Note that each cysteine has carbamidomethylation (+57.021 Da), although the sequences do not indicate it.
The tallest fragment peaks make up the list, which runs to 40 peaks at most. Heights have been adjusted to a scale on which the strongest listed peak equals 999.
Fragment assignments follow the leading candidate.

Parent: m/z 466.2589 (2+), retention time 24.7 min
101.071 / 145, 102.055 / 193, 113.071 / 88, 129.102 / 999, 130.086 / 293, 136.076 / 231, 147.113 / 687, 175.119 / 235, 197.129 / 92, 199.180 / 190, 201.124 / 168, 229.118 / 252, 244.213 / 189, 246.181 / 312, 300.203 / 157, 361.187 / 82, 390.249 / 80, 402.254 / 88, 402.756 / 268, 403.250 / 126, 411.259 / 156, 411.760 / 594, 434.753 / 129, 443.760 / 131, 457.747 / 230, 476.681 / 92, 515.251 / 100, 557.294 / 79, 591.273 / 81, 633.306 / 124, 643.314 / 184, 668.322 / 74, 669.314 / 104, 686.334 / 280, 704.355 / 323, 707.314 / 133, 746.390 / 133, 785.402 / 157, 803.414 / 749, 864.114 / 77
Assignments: y1 +K 147.113 | y2 +V 246.181 | y5 +EEE 633.306 | y6 +L 746.390 | y7 +G 803.414 | b5 557.294 | b6 +E 686.334 | b7 +V 785.402 | y1-H2O 129.102 | y1-NH3 130.086 | b6-H2O 668.322 | b6-NH3 669.314 | precursor-NH3^2+ 457.747 | imm. E 102.055
Leading candidate: KGLEEEVK [very high, 99%]
PTMs: none; Formula: C40H70N10O15; Calculated mass: 930.5022 Da; Precursor mass error: +1.1 ppm; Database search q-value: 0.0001; Species: Entamoeba histolytica

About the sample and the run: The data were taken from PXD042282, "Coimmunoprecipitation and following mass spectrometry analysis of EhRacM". Source species: Entamoeba histolytica HM-1:IMSS. Sample conditions: strain: HM-1:IMSS; material: trophozoites; genotype: HA-EhRacM overexpression; treatment: DSP crosslinking; medium: BIS medium; extract: anti-HA co-immunoprecipitation eluate. Enzyme used for proteolysis: trypsin. Instrument of acquisition: Orbitrap Fusion Lumos.